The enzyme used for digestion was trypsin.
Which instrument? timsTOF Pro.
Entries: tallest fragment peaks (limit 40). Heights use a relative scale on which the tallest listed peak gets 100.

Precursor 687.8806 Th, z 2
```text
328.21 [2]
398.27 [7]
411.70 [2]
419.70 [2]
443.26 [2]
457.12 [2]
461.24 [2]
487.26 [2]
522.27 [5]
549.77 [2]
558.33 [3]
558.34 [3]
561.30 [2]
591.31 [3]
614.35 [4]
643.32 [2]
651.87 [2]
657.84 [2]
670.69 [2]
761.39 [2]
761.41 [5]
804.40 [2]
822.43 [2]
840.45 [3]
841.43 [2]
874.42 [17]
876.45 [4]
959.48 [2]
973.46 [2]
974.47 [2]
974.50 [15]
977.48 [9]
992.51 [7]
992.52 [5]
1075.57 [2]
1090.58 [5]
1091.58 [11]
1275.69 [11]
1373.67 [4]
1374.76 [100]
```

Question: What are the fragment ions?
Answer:
y5	591.31
y7 +AV	761.41
y8 +D	876.45
y9 +T	977.48
y10 +L	1090.58
y11 +K(cam)	1275.69
b5	614.35
y4-NH3	487.26
y9-H2O	959.48
p	1374.76

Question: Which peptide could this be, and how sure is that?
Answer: VK(cam)LTDAVSVETR - strong